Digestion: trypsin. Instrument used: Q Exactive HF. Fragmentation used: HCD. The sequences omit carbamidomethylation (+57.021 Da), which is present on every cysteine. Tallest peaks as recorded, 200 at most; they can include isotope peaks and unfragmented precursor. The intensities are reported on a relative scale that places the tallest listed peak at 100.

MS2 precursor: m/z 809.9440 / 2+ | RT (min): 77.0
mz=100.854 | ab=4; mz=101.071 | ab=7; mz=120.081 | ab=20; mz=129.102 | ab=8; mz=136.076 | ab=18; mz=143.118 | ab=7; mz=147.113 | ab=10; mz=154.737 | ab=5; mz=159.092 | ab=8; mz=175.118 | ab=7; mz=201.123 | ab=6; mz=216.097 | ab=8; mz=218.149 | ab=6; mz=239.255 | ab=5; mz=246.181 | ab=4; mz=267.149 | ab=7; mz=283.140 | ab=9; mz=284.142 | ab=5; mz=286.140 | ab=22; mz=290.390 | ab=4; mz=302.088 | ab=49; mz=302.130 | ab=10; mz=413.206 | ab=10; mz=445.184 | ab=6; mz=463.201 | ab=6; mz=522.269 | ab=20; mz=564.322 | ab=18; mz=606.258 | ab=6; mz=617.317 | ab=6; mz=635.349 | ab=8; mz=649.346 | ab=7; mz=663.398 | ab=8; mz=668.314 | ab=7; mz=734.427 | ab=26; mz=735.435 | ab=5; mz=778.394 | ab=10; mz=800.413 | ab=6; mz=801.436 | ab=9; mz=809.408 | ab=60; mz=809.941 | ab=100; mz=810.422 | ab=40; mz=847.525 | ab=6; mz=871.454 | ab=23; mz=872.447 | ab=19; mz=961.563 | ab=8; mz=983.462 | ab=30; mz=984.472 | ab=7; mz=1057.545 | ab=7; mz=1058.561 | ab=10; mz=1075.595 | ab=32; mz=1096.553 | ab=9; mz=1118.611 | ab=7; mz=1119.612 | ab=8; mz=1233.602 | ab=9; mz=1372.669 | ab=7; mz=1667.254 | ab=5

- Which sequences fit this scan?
  LSETLNNLAVFNKR - 90%

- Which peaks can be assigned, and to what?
  120.08 immonium F; 175.12 y1; 201.12 b2; 413.21 b4-H2O; 564.32 y4; 663.40 y5; 734.43 y6; 735.44 y6 iso1; 801.44 precursor-NH3^2+; 847.53 y7; 961.56 y8; 1058.56 y9-NH3; 1075.60 y9